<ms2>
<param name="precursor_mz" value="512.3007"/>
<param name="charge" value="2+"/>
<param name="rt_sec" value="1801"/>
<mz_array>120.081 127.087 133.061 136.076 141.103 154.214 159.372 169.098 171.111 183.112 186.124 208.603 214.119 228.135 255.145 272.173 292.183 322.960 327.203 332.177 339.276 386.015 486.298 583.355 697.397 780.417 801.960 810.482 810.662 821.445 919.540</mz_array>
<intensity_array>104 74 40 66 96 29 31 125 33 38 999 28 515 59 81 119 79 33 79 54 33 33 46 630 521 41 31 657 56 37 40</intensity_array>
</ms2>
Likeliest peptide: NVINPTLPR 0.99
Elemental formula: C45H78N14O13
Calculated monoisotopic mass: 1022.5873 Da
Explained intensity: 79%
Bonds covered: 5 of 8
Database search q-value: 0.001
From protein: Pancreatic triacylglycerol lipase (PNLIP, P16233)
Specificity: one end was not made by the enzyme
Residues whose order the peaks leave open: N1-V2, T6-L7, P8-R9
Assigned peaks:
186.124	a(2)
214.119	b(2)
228.135	internal IN
255.145	y(2)-NH3
272.173	y(2)
292.183	y(5)(2+)
327.203	b(3)
486.298	y(4)
583.355	y(5)
697.397	y(6)
810.482	y(7)

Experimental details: The specimen is from Homo sapiens. The digesting enzyme was trypsin. Instrument: Orbitrap Exploris 480 (fragmentation by HCD).